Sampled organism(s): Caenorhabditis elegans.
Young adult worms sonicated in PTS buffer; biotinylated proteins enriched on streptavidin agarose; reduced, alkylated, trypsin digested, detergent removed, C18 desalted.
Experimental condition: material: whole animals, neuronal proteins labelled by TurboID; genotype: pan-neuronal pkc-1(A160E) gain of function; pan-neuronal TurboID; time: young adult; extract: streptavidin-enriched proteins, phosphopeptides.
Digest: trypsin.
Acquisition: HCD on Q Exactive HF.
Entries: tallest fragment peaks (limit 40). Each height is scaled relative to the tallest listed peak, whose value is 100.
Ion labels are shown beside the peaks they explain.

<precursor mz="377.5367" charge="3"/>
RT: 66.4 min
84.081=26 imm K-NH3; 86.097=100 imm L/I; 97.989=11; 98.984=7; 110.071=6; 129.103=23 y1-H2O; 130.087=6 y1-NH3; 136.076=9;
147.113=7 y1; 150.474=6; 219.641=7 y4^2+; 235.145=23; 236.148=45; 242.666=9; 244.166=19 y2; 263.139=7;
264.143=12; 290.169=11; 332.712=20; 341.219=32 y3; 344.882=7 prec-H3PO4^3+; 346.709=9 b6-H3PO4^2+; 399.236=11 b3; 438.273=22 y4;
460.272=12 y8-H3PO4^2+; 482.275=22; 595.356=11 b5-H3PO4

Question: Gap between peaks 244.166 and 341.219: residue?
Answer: The step is 97.053; proline (P) has residue mass 97.053 and matches it.

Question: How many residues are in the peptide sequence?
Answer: 9 residues long.

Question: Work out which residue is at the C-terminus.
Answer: Lysine [K].

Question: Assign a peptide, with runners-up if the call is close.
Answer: LERLT[Phospho]PPPK (confidence 0.99)